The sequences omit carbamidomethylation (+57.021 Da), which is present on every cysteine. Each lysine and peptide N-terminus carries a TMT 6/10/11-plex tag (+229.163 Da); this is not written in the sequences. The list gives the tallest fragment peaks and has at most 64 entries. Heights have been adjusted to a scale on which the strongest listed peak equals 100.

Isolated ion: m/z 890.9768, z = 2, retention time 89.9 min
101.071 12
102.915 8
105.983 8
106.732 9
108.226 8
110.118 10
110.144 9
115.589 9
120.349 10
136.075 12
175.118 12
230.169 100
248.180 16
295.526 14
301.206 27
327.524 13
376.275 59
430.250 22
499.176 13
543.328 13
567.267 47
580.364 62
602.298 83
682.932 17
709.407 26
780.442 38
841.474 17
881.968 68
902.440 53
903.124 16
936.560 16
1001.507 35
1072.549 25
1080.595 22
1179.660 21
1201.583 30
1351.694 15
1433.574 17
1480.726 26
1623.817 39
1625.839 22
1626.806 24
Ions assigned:
intact tag	230.169
b1	301.206
y1	376.275
b2	430.250
y3	580.364
b4	602.298
y4	709.407
y5	780.442
precursor-H2O++	881.968
b7	902.440
b8	1001.507
b9	1072.549
y8	1080.595
y9	1179.660
b10	1201.583
y11	1351.694
Peptide: AEGDVSNVAEGFK
Certainty: confident
Modifications: only the fixed ones; Molecular formula: C72[13C]8H127N17[15N]2O26; Theoretical neutral mass: 1779.9409 Da; Precursor error: -1.0 ppm; Bond coverage: 9 of 12; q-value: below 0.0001; Order not shown by the fragments: G3-D4, S6-N7, G11-F12

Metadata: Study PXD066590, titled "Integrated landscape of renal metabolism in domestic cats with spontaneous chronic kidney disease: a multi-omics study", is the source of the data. Sample organism: Felis catus. Conditions of this sample: material: kidney cortex. Proteins were subjected to digestion with trypsin. Measurements were performed with Orbitrap Fusion Lumos as the instrument.